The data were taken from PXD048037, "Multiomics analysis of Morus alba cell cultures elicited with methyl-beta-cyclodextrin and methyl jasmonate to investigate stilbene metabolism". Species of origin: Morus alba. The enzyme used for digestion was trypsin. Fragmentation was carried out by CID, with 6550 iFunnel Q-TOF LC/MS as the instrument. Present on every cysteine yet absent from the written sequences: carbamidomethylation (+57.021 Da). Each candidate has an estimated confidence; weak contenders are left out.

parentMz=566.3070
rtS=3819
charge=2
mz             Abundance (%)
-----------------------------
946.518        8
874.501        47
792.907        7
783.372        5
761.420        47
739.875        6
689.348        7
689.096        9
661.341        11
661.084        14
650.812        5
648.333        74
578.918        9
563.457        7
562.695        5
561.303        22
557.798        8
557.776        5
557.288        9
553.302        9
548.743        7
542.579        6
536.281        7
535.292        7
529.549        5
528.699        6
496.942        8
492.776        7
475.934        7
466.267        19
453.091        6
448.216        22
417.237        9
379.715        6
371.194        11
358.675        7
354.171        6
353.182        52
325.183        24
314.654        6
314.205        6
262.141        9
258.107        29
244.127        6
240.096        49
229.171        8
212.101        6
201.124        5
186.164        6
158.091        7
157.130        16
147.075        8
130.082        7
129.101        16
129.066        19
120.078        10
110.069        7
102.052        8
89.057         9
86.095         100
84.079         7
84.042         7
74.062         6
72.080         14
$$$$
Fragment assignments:
86.095	imm(L/I)
129.101	y1-H2O
201.124	int. LS
240.096	b2-H2O
244.127	y2-H2O
258.107	b2
262.141	y2
314.205	int. ILS
353.182	b3-H2O
354.171	b3-NH3
371.194	b3
448.216	y3
466.267	b4-H2O
492.776	y8-H2O(2+)
553.302	b5-H2O
557.798	prec-NH3(2+)
561.303	y4
648.333	y5
761.420	y6
874.501	y7
First choice: EQILSIWDK, probability 99%
Mods: none | Chemical formula: C52H82N12O16 | Theoretical neutral mass: 1130.5972 Da | Bonds covered: 6 of 8 | Measured neutral mass: 1130.599 Da